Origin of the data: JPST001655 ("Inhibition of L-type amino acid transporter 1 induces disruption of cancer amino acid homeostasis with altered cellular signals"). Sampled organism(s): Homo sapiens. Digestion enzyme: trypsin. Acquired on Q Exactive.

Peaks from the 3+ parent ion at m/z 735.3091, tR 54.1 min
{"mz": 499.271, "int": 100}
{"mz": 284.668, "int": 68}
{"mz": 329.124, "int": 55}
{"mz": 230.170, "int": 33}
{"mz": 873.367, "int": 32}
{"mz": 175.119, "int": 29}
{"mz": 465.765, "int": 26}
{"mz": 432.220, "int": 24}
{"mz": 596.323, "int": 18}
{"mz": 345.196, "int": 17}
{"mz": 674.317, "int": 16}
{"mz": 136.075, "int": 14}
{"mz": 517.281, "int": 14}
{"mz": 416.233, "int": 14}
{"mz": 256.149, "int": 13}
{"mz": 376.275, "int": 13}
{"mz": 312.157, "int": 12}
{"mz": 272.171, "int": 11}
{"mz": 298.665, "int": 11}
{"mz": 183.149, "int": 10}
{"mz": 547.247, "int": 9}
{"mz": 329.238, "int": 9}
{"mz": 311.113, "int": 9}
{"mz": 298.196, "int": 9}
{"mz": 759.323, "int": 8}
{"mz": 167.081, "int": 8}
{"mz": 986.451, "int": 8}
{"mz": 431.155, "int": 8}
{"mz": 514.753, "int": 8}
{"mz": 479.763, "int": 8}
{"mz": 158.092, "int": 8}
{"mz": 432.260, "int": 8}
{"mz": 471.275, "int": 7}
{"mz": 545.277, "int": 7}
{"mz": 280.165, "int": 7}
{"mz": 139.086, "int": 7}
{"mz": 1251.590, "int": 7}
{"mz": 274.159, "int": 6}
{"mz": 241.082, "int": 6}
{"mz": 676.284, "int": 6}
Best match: [TMT6plex]-DAT[Phospho]PPVS[Phospho]PINM[Oxidation]EDQER
Assignment confidence: near certain
Not ruled out: none found
PTMs: a TMT 6/10/11-plex tag on the N-terminus, phosphorylation on T3, phosphorylation on S7 and oxidation on M11; Chemical formula: C82[13C]4H141N22[15N]O38P2S; Theoretical neutral mass: 2202.9108 Da; Cleavages seen: 6 of 15; Species: Homo sapiens; Neutral mass: 2202.905 Da; Order taken from the database: T3-M11, Q14-E15
Fragment ions:
{"mz": 499.271, "int": 100} [b3-H3PO4+]
{"mz": 284.668, "int": 68} [unassigned]
{"mz": 329.124, "int": 55} [unassigned]
{"mz": 230.170, "int": 33} [tag ion]
{"mz": 873.367, "int": 32} [y7-CH4SO+]
{"mz": 175.119, "int": 29} [y1+]
{"mz": 465.765, "int": 26} [unassigned]
{"mz": 432.220, "int": 24} [y3+]
{"mz": 596.323, "int": 18} [b4-H3PO4+]
{"mz": 345.196, "int": 17} [b1+]
{"mz": 674.317, "int": 16} [unassigned]
{"mz": 136.075, "int": 14} [unassigned]
{"mz": 517.281, "int": 14} [unassigned]
{"mz": 416.233, "int": 14} [b2+]
{"mz": 256.149, "int": 13} [unassigned]
{"mz": 376.275, "int": 13} [unassigned]
{"mz": 312.157, "int": 12} [unassigned]
{"mz": 272.171, "int": 11} [unassigned]
{"mz": 298.665, "int": 11} [unassigned]
{"mz": 183.149, "int": 10} [unassigned]
{"mz": 547.247, "int": 9} [y4+]
{"mz": 329.238, "int": 9} [unassigned]
{"mz": 311.113, "int": 9} [unassigned]
{"mz": 298.196, "int": 9} [unassigned]
{"mz": 759.323, "int": 8} [y6-CH4SO+]
{"mz": 167.081, "int": 8} [unassigned]
{"mz": 986.451, "int": 8} [y8-CH4SO+]
{"mz": 431.155, "int": 8} [unassigned]
{"mz": 514.753, "int": 8} [unassigned]
{"mz": 479.763, "int": 8} [unassigned]
{"mz": 158.092, "int": 8} [y1-NH3+]
{"mz": 432.260, "int": 8} [unassigned]
{"mz": 471.275, "int": 7} [unassigned]
{"mz": 545.277, "int": 7} [unassigned]
{"mz": 280.165, "int": 7} [unassigned]
{"mz": 139.086, "int": 7} [unassigned]
{"mz": 1251.590, "int": 7} [unassigned]
{"mz": 274.159, "int": 6} [unassigned]
{"mz": 241.082, "int": 6} [unassigned]
{"mz": 676.284, "int": 6} [y5+]